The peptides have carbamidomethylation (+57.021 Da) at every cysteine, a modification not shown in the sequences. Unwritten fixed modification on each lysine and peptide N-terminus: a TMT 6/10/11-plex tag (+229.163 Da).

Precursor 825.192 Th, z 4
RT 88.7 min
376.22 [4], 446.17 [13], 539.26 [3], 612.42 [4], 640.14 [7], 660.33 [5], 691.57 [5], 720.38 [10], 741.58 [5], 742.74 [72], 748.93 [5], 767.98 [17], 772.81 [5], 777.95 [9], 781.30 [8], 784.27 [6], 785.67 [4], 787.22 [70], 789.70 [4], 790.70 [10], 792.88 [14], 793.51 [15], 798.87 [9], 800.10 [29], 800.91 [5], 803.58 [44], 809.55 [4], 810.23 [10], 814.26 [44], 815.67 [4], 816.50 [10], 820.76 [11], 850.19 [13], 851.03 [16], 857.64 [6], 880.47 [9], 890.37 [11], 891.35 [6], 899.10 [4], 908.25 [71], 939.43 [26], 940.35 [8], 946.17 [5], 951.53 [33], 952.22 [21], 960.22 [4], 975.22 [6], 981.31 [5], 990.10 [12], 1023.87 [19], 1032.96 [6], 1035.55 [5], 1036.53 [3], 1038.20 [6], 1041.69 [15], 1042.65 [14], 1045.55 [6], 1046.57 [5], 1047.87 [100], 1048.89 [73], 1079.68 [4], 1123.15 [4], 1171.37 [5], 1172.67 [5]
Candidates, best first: {"TDTLTEYSSKDDFIAGRPTTTYK": "firm, 99%"}
Chemical formula: C138[13C]12H236N31[15N]3O48
Calculated mass: 3296.7385 Da
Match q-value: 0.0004
Organism: Mus musculus
Stretches of unproven order: T3-L4, T5-E6, S9-K10, F13-I14, A15-R17, P18-T21
Ions assigned: 376.22 -> y1; 446.17 -> b2; 539.26 -> y2; 612.42 -> y9++; 660.33 -> b4; 720.38 -> y15+++; 742.74 -> y11++; 787.22 -> b17+++; 792.88 -> b10++; 800.10 -> y12++; 803.58 -> y17+++; 820.76 -> parent-H2O++++; 850.19 -> b11++; 857.64 -> y13++; 890.37 -> b6; 891.35 -> b6 13C; 908.25 -> b12++; 939.43 -> y6; 940.35 -> y6 13C; 951.53 -> y21+++; 990.10 -> y22+++; 1035.55 -> b7-H2O; 1036.53 -> b7-H2O 13C; 1038.20 -> b14++; 1079.68 -> y15++; 1123.15 -> y16++

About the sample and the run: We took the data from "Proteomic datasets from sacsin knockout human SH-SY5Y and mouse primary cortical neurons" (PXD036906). In terms of species, the sample is from Mus musculus. The proteins were cleaved with trypsin. Peptides were fragmented with CID. Fragments were measured at unit resolution, so match them within 0.5 m/z.